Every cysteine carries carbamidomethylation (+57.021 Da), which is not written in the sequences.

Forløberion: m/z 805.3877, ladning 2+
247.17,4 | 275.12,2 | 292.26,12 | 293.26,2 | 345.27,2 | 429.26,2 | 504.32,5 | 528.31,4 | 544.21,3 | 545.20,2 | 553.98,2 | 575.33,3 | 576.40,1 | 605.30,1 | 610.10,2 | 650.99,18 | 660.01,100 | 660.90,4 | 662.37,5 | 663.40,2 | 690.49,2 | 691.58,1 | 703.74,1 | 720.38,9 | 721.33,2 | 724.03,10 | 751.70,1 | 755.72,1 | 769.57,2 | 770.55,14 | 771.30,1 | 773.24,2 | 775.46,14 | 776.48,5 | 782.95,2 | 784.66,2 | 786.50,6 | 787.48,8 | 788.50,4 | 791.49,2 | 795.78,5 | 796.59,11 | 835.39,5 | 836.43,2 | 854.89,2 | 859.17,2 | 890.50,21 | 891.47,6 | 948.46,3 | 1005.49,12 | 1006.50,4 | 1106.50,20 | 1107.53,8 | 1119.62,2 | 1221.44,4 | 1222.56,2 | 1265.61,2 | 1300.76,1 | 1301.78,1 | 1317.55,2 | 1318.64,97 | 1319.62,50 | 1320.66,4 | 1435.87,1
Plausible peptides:
1) YKPDTN[Deamidated]DLSTEAVR (confidence 0.99)
Modifications: deamidation on N6
Theoretical neutral mass: 1608.7631 Da
Error: -1.4 ppm
Matched intensity: 82%
Cleavages seen: 10 of 13
Observed mass: 1608.761 Da
Residues whose order the peaks leave open: T10-E11, A12-R14
Fragment assignments: 345.27 y3 +AVR, 575.33 y5 +TE, 662.37 y6 +S, 775.46 y7 +L, 890.50 y8 +D, 1005.49 y9 +N[Deamidated], 1106.50 y10 +T, 1221.44 y11 +D, 1318.64 y12 +P, 660.01 y12^2, 724.03 y13^2 +K, 292.26 b2 +YK, 504.32 b4 +PD, 720.38 b6 +TN[Deamidated], 835.39 b7 +D, 948.46 b8 +L, 1265.61 b11 +STE, 650.99 y12-18^2, 275.12 b2-17, 796.59 parent-18^2, 576.40 y5 M+1, 663.40 y6 M+1, 721.33 b6 M+1, 776.48 y7 M+1, 836.43 b7 M+1, 891.47 y8 M+1, 1006.50 y9 M+1, 1107.53 y10 M+1, 1222.56 y11 M+1, 1319.62 y12 M+1

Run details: Source organism: Magallana gigas. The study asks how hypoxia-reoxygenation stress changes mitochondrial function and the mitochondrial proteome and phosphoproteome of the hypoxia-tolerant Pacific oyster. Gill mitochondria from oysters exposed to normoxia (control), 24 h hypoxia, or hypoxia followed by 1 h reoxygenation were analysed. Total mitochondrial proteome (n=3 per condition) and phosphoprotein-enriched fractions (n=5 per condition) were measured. Sample conditions: material: gill mitochondria; extract: phosphoprotein-enriched mitochondrial proteins. enzyme=trypsin. Fragmentation was carried out by CID. Fragment tolerance: 0.5 m/z.